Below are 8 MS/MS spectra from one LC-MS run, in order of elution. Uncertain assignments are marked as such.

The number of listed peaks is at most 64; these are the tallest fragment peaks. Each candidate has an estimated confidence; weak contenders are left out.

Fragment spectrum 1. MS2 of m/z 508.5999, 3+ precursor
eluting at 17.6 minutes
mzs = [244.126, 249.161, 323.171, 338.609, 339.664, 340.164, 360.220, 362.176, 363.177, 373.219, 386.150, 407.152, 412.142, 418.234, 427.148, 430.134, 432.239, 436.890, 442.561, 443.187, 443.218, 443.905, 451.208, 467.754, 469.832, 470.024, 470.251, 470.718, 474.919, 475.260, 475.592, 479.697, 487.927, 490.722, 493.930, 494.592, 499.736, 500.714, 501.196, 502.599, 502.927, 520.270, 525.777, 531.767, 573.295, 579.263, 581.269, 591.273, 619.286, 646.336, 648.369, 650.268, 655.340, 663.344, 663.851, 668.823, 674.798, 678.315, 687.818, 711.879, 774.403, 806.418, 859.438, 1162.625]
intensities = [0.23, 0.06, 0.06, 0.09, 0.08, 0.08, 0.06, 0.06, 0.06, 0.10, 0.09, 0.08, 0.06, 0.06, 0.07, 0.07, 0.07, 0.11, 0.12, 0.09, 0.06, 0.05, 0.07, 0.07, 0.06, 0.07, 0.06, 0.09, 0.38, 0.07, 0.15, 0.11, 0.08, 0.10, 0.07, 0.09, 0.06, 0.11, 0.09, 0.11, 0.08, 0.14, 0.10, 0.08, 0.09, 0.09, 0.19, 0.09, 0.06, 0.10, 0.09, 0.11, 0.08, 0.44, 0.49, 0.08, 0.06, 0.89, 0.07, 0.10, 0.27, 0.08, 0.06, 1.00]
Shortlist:
1. TPYLDKKPNYER	confident, 99%
Monoisotopic mass: 1522.7780 Da; Bonds covered: 8 of 11; Residues whose order the peaks leave open: N9-R12
Annotation:
581.269	y4
678.315	y5 +P
339.664	y5²⁺
806.418	y6 +K
467.754	y7²⁺ +K
1162.625	y9 +LD
663.344	y10²⁺ +Y
711.879	y11²⁺ +P
474.919	y11³⁺
362.176	b3 +TPY
475.260	b4 +L
573.295	y9-NH3²⁺
502.599	parent-H2O³⁺
502.927	parent-NH3³⁺
663.851	y10²⁺+i

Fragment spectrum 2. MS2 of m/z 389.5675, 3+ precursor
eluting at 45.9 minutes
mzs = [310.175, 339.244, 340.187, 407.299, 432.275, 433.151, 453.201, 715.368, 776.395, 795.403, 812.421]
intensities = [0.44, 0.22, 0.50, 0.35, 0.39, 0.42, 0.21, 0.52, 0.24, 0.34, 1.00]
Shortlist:
1. LLKPLEYYK	fairly confident, 90%
Monoisotopic mass: 1165.6747 Da; Bonds covered: 3 of 8; Residues whose order the peaks leave open: L1-K3, L5-Y7, Y8-K9
Annotation:
310.175	y2 +YK
715.368	y5 +LEY
812.421	y6 +P
795.403	y6-NH3
340.187	int(PLE)

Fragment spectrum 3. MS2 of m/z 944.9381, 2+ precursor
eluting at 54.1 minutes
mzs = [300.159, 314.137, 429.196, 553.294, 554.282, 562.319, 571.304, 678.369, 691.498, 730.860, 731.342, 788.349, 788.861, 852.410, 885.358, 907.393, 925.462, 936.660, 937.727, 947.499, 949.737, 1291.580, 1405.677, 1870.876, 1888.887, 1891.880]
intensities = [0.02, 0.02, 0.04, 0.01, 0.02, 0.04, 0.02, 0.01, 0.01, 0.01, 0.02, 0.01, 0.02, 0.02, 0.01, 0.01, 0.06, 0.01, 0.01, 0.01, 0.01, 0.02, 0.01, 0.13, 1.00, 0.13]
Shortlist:
1. ELADGIDSYTFDASEKK	fairly confident, 90%
Monoisotopic mass: 1887.8738 Da; Bonds covered: 4 of 16; Residues whose order the peaks leave open: E1-A3, G5-Y9, T10-D12, A13-K17
Annotation:
562.319	y5
925.462	y8 +TFD
730.860	y13²⁺
788.349	y14²⁺ +D
429.196	b4
1888.887	parent

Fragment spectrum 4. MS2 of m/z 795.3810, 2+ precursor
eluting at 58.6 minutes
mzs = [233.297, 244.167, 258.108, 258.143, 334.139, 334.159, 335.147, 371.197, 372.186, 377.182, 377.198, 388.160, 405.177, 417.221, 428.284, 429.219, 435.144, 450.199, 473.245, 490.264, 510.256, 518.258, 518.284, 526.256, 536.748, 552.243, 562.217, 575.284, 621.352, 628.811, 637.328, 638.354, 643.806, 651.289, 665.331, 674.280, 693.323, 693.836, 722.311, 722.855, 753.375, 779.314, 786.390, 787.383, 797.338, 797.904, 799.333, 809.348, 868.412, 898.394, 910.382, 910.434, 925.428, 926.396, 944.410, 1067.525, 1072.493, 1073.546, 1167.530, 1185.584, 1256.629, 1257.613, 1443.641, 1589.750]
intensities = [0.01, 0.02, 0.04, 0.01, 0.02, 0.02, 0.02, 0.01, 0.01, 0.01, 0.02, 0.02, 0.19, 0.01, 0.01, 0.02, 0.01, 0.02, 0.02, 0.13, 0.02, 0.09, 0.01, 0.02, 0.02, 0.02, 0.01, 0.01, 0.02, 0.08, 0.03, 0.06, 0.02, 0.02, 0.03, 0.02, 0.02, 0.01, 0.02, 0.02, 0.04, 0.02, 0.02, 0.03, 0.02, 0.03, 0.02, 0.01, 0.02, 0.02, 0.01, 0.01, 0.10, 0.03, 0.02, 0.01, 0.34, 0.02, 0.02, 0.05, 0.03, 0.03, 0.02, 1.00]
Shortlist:
1. FGEAIFGDDKSFEK	confident, 99%
Monoisotopic mass: 1588.7409 Da; Bonds covered: 11 of 13; Residues whose order the peaks leave open: F1-G2, F12-E13
Annotation:
510.256	y4
638.354	y5 +K
753.375	y6 +D
868.412	y7 +D
925.428	y8 +G
1072.493	y9 +F
536.748	y9²⁺
1185.584	y10 +I
1256.629	y11 +A
628.811	y11²⁺
693.323	y12²⁺ +E
334.139	b3 +FGE
405.177	b4 +A
518.258	b5 +I
665.331	b6 +F
1167.530	b11
1443.641	b13 +FE
722.311	b13²⁺
258.143	y2-H2O
377.182	a4
490.264	a5
1589.750	parent
258.108	int(GEA)

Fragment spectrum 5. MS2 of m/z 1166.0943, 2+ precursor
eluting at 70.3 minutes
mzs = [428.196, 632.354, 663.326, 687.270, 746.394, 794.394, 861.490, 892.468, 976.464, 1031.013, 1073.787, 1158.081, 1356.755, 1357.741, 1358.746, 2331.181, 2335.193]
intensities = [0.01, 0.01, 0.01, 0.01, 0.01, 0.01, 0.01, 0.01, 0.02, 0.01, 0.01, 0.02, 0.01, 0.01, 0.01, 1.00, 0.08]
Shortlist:
1. IGTYNPNTNPATVELNLDSAVK	tentative, 60%
2. another sequence or form	tentative, 40%
Annotation:
632.354	y6
746.394	y7 +N
1356.755	y13
2331.181	parent

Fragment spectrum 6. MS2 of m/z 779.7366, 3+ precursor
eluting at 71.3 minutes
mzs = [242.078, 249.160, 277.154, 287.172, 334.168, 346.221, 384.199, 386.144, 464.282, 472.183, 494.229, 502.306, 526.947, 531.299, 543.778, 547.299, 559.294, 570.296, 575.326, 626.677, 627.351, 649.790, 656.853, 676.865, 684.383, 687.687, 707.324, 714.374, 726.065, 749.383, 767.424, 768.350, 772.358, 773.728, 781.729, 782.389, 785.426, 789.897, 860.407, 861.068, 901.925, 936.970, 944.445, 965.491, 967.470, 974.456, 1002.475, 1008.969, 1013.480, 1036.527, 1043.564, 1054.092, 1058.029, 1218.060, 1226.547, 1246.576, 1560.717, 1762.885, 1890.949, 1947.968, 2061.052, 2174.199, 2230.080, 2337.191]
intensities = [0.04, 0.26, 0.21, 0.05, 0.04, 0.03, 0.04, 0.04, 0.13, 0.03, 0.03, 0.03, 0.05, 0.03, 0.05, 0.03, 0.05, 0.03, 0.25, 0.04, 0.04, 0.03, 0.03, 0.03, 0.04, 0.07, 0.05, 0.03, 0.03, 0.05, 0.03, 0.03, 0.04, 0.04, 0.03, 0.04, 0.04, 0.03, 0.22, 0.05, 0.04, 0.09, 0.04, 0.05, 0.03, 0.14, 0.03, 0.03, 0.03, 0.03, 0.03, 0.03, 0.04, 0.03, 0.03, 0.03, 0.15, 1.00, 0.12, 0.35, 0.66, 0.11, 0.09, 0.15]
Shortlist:
1. YLLGQPSPETLKELYQNSEK	fairly confident, 90%
Monoisotopic mass: 2336.1900 Da; Bonds covered: 7 of 19; Residues whose order the peaks leave open: Y1-L2, P6-S7, P8-E9, T10-L14, Y15-K20
Annotation:
768.350	y6
676.865	y11²⁺
789.897	y13²⁺ +PE
1762.885	y15 +PS
1890.949	y16 +Q
1947.968	y17 +G
2061.052	y18 +L
687.687	y18³⁺
277.154	b2 +YL
575.326	b5 +LGQ
785.426	b14²⁺
936.970	y16-H2O²⁺
965.491	y17-H2O²⁺
967.470	b9-H2O
249.160	a2
773.728	parent-H2O³⁺
2337.191	parent

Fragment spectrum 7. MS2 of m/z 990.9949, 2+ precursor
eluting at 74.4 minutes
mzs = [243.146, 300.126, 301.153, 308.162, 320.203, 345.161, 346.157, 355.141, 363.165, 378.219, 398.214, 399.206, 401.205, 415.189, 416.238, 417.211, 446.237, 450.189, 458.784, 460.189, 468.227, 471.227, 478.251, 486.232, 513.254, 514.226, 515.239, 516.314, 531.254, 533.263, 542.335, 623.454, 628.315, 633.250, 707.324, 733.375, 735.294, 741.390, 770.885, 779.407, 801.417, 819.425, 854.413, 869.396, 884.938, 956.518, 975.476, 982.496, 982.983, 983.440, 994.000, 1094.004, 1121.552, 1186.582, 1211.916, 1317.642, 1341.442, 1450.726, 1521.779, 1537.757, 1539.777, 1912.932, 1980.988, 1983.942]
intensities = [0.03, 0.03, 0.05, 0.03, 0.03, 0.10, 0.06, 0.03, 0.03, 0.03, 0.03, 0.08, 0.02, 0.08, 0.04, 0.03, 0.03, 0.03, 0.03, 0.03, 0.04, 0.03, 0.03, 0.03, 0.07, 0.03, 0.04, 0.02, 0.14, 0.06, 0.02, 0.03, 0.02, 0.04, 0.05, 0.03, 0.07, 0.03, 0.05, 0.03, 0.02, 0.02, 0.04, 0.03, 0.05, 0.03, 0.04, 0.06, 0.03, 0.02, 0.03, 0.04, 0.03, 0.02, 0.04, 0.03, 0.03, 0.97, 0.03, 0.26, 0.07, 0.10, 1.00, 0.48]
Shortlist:
1. VNMVSPPEGLTGEGFFATK	fairly confident, 90%
Monoisotopic mass: 1979.9663 Da; Bonds covered: 5 of 18; Residues whose order the peaks leave open: V1-M3, P7-E8, G9-K19
Annotation:
1450.726	y14
1537.757	y15 +S
345.161	b3 +VNM
628.315	b6 +VSP
854.413	b8 +PE
513.254	b5-H2O
1980.988	parent
401.205	int(EGLT)

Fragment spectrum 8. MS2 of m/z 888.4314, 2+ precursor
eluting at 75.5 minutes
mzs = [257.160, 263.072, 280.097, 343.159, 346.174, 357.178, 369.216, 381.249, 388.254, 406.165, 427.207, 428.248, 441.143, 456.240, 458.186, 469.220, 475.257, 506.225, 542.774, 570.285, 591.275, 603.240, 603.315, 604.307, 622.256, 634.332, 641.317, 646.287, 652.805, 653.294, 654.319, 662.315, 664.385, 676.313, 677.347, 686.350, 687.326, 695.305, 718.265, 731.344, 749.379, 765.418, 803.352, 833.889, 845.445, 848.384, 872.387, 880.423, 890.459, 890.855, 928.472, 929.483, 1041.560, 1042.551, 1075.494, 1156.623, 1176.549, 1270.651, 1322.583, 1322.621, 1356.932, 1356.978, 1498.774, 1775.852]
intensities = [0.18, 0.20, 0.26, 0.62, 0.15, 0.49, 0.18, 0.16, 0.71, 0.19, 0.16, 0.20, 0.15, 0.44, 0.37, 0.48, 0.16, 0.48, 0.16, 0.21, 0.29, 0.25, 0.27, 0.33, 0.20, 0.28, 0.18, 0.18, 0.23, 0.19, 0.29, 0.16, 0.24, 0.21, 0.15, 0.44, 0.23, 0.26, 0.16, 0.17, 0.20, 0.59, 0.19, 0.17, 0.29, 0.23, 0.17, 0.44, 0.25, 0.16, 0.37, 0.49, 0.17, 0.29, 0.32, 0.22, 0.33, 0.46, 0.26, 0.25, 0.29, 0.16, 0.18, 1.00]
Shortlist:
1. YDLNDNIYTEFLQK	fairly confident, 90%
Monoisotopic mass: 1774.8414 Da; Bonds covered: 6 of 13; Residues whose order the peaks leave open: Y1-D2, L3-N4, D5-N6, T9-F11, L12-K14
Annotation:
388.254	y3 +LQK
765.418	y6 +TEF
928.472	y7 +Y
1041.560	y8 +I
1270.651	y10 +DN
749.379	y12²⁺ +LN
506.225	b4
848.384	b7 +DNI
257.160	y2-H2O
603.240	b5-H2O
718.265	b6-NH3
1775.852	parent

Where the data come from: The biological material was derived from Flavobacterium johnsoniae. Protease for the digest: trypsin. Instrument | timsTOF Pro.